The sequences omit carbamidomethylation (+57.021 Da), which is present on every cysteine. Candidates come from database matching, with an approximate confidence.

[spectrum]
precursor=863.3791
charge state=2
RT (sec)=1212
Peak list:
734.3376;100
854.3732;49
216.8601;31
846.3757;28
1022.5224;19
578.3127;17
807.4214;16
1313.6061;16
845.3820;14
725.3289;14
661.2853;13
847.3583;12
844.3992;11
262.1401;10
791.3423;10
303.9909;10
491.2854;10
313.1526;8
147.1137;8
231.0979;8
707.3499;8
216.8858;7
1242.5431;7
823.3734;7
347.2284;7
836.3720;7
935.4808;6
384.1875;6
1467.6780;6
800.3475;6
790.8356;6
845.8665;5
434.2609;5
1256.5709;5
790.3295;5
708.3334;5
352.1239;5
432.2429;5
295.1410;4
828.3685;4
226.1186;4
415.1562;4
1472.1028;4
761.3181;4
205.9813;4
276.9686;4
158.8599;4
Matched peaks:
* 147.1137 = y1
* 226.1186 = int(PGA)
* 231.0979 = a2
* 262.1401 = y2
* 313.1526 = int(PGAS)
* 432.2429 = y4
* 707.3499 = y7
* 725.3289 = y15-H2O++
* 734.3376 = y15++
* 790.3295 = b16++
* 790.8356 = b16++ iso1
* 791.3423 = b16++ iso2
* 844.3992 = y8
* 854.3732 = precursor-H2O++
* 1242.5431 = y12
* 1313.6061 = y13
* 1467.6780 = y15
Peptide call: EEPGASSSHHGSMGLDK (99%)
Modified residues: none; Calculated mass: 1724.7424 Da; Precursor error: +0.7 ppm; Intensity explained: 50%; Backbone bonds with an ion: 8 of 16; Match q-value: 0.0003; Observed mass: 1724.744 Da

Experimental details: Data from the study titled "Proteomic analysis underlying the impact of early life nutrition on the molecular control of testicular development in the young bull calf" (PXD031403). Species sampled: Bos taurus. Conditions of this sample: material: testes parenchyma. The proteins underwent trypsin digestion. Run on Q Exactive, fragmented with HCD.